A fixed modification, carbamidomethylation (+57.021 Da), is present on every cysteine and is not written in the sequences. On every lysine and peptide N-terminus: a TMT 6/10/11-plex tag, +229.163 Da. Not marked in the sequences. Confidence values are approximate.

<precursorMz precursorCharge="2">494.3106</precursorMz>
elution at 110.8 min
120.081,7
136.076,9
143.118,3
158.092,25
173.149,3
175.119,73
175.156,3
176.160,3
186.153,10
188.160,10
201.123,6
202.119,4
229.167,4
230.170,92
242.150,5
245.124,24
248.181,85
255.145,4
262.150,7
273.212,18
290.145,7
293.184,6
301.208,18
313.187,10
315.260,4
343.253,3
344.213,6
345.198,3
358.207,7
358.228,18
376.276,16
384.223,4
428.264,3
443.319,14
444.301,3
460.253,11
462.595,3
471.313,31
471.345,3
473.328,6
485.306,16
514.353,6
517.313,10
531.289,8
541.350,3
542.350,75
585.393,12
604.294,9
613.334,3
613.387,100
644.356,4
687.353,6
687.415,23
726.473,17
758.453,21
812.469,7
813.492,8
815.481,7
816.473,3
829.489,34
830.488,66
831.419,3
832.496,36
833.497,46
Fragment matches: y1 at 175.119; y2 at 262.150; y5 at 517.313; y7 at 687.415; y7²⁺ at 344.213; b1 at 301.208; b2 at 358.228; b3 at 471.313; b4 at 542.350; b5 at 613.387; b6 at 726.473; y1-NH3 at 158.092; y2-NH3 at 245.124; y3-NH3 at 358.207; y4-H2O at 428.264; a1 at 273.212; a3 at 443.319; a4 at 514.353; a5 at 585.393; precursor-H2O²⁺ at 485.306; internal IS at 201.123; internal GLA at 242.150; internal GLAA at 313.187; whole tag at 230.170
Best match: AGLAAISR (99%)
Modified residues: only the fixed ones; Elemental formula: C40[13C]4H79N12[15N]O12; Monoisotopic mass: 986.6076 Da; Mass error: -0.9 ppm; Backbone bonds with an ion: 7 of 7; Organism: Homo sapiens; Precursor neutral mass: 986.607 Da; Order not fixed by the main ion series: none

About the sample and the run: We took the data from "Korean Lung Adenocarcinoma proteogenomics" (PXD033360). The sample derives from Homo sapiens. Experimental condition: material: lung tissue; clinical group: never-smoker lung adenocarcinoma without EGFR or ALK alteration; extract: tryptic peptides, high-pH reversed-phase fraction, global proteome; fraction: 8. Proteolysis was carried out with trypsin. The mass spectrometer used was Q Exactive, with HCD as the fragmentation method.